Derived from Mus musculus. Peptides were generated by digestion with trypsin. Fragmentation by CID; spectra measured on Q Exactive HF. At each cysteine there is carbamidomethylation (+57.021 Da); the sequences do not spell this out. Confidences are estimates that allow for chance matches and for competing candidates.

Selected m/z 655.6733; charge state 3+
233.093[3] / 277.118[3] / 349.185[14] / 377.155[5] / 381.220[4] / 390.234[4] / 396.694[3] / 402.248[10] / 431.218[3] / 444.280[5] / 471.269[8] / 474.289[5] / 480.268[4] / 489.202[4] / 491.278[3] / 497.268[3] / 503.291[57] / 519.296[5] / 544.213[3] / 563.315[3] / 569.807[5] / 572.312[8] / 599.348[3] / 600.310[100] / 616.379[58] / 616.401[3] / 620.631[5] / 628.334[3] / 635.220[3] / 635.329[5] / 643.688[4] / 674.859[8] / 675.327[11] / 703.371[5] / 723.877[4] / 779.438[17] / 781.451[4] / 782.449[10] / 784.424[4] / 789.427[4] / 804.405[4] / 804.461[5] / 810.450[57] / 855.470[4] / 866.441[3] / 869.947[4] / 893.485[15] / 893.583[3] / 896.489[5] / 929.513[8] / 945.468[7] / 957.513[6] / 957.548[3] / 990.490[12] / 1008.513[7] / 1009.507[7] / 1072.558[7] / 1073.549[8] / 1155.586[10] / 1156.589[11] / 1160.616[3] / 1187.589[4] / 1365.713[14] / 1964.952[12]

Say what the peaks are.
y3 at 402.248, y4 at 503.291, y5 at 616.379, y6 at 779.438, y7 at 893.485, y8 at 1008.513, y9 at 1155.586, y11 at 1365.713, b4 at 471.269, b5 at 600.310, b6^2+ at 349.185, b7 at 810.450, b8 at 957.513, b9 at 1072.558, b11^2+ at 675.327, y5-NH3 at 599.348, y6-H2O^2+ at 381.220, y8-H2O at 990.490, y11-NH3^2+ at 674.859, a5 at 572.312, a7 at 782.449, y8 isotope at 1009.507, y9 isotope at 1156.589

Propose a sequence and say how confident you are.
RSNLEPLFDNYITNLR 99%

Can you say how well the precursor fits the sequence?
Using the theoretical m/z of 655.6778, one obtains an error of -6.9 ppm.

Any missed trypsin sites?
1 missed, following R1.

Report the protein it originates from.
Keratin, type II cuticular Hb4 (Krt84, Q99M73), residues 215 to 230.

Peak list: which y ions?
y3, y4, y5, y6, y7, y8, y9 and y11.